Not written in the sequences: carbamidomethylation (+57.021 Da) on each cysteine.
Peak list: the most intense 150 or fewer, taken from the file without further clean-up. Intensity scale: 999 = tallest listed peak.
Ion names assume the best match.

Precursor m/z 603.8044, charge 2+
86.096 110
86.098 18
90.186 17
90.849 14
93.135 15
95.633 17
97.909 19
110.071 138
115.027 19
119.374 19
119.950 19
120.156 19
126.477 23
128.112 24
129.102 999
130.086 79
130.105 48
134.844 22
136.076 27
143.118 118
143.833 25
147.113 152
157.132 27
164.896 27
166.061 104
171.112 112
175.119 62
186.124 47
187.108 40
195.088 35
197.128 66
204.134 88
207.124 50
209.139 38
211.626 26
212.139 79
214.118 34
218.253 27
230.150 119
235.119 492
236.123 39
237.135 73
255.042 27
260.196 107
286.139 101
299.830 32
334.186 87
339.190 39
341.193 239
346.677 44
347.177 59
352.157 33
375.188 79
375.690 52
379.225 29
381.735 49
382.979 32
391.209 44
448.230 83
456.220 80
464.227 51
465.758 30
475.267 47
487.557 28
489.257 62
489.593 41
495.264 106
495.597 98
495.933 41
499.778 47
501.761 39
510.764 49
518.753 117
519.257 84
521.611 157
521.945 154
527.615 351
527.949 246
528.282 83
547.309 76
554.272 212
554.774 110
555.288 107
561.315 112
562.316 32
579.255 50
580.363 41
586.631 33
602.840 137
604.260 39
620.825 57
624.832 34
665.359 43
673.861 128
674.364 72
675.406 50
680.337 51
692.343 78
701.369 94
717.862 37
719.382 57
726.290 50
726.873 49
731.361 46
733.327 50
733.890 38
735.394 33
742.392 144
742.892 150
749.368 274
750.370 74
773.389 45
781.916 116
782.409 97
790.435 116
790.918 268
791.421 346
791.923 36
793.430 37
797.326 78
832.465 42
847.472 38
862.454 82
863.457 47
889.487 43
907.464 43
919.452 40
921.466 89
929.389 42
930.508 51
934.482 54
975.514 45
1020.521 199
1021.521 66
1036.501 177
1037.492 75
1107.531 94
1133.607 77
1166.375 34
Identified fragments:
| m/z | ion |
|---|---|
| 147.113 | y1 |
| 260.196 | y2 |
| 547.309 | y5 |
| 675.406 | y6 |
| 790.435 | y7 |
| 921.466 | y8 |
| 1036.501 | y9 |
| 518.753 | y9²⁺ |
| 1107.531 | y10 |
| 554.272 | y10²⁺ |
| 171.112 | b2 |
| 286.139 | b3 |
| 129.102 | y1-H2O |
| 130.086 | y1-NH3 |
| 143.118 | a2 |
| 86.096 | Imm-L/I |
| 130.105 | y1-H2O isotope |
| 519.257 | y9²⁺ isotope |
| 554.774 | y10²⁺ isotope |
Top candidate: VADMDKGTELK (confidence 0.99)
Modified residues: none
Precursor mass error: -1.6 ppm
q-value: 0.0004
Taxon: Prevotella intermedia
Residues the ladder does not order: G7-E9
Probable second peptide in the scan: TKPHVNIGTIGHVDHGK, charge 3, m/z 603.99; its peaks: y2 204.134, b2 230.150, y3 341.193, y4 456.220, y5 555.288, y6 692.343, y7 749.368, b8 847.472, y8 862.454, y10 1020.521, y11 1133.607

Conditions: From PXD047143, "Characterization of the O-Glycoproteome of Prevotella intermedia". The sample material stems from Prevotella intermedia ATCC 25611 = DSM 20706. The sample: strain: ATCC 25611. Digestion enzyme: trypsin. The spectra were recorded on Orbitrap Fusion Lumos.